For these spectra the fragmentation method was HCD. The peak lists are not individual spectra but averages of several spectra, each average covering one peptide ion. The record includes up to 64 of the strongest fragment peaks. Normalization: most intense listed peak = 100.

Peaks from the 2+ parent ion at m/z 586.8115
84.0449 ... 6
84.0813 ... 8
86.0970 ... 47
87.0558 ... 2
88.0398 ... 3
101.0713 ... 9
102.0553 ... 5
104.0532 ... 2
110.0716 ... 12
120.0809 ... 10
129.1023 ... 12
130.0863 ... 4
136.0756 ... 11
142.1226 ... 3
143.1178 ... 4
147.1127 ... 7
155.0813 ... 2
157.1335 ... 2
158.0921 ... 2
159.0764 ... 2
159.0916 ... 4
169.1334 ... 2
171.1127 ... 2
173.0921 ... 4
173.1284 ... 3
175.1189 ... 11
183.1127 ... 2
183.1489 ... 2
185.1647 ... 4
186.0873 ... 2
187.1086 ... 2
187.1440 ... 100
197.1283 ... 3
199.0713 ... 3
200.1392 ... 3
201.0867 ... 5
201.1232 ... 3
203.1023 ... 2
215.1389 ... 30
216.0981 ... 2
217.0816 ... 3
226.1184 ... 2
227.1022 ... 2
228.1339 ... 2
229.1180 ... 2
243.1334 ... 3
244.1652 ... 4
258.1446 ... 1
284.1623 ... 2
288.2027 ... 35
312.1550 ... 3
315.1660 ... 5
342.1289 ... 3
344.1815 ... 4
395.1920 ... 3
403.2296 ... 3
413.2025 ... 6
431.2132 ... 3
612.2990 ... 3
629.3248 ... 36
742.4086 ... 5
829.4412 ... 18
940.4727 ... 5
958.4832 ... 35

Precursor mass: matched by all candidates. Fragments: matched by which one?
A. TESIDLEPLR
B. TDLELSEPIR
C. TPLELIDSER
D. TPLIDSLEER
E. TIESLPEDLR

The answer is E. The matched b and y ions number 4 for A, 3 for B, 2 for C, 2 for D and 11 for E.

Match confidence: 0.99
Annotated peaks: immonium E-H2O = 84.04; immonium L/I = 86.10; immonium D = 88.04; immonium E = 102.06; y1-NH3 = 158.09; int(SL-CO) = 173.13; y1 = 175.12; int(SL-H2O) = 183.11; a2 = 187.14; b2-H2O = 197.13; int(ES-H2O) = 199.07; int(SL) = 201.12; b2 = 215.14; int(ES) = 217.08; int(PE) = 227.10; int(DL) = 229.12; int(IE) = 243.13; y2 = 288.20; y5 2+ = 315.17; int(PED) = 342.13; b3 = 344.18; y3 = 403.23; b4-H2O = 413.20; b4 = 431.21; y5-NH3 = 612.30; y5 = 629.32; y6 = 742.41; y7 = 829.44; y8-H2O = 940.47; y8 = 958.48